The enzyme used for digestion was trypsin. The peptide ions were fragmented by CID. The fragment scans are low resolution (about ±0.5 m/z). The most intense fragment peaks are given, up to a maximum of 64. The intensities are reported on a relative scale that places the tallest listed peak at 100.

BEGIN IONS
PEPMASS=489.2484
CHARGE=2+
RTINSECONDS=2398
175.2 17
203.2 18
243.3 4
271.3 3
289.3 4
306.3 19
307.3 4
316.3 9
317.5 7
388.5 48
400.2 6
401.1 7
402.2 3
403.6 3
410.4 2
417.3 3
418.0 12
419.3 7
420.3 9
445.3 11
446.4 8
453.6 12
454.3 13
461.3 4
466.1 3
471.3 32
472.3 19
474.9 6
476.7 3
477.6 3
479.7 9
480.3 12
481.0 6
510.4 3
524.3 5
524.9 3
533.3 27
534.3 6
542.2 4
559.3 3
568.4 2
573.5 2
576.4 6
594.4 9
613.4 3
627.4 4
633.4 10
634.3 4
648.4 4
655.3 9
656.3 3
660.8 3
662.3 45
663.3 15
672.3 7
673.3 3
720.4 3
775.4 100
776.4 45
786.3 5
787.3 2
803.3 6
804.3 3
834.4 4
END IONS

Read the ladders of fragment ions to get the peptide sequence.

Precursor record: m/z 489.2484 | charge 2+ | neutral mass 976.482 Da.

y series (read from the C-terminus; start 19.018, water plus a proton):
y2 306.3: +287.3 = maybe M + R, or T + W; order not shown
y3 419.3: +113.0 = L/I
y4 533.3: +114.0 = N
y5 662.3: +129.0 = E
y6 775.4: +113.1 = L/I
Step from the last y ion to MH+: 202.1 = maybe A + M, or D + S, or T + T; order not shown

The b ladder begins at 1.007 (a proton) and is read from the N-terminus:
b2 203.2: +202.2 = maybe A + M, or D + S, or T + T; order not shown
b3 316.3: +113.1 = L/I
b4 445.3: +129.0 = E
b5 559.3: +114.0 = N
b6 672.3: +113.0 = L/I
b7 803.3: +131.0 = M
Final b -> MH+ less water: 156.2 = R

From these steps alone: [gap 202.2]LENLMR. I and L are not distinguished.

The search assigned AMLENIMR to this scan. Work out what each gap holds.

AM weighs 202.078, for the gap of 202.2.
Total: 976.483 Da calculated, 976.482 Da from the precursor.

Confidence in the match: 0.99
Marked peaks:
mz,ion
306.3,y2
419.3,y3
533.3,y4
662.3,y5
775.4,y6
388.5,y6^2+
203.2,b2
316.3,b3
445.3,b4
559.3,b5
672.3,b6
803.3,b7
289.3,y2-NH3
542.2,b5-NH3
655.3,b6-NH3
175.2,y1 or a2
480.3,precursor-H2O^2+
534.3,y4 M+1
656.3,b6-NH3 M+1
663.3,y5 M+1
673.3,b6 M+1
776.4,y6 M+1
804.3,b7 M+1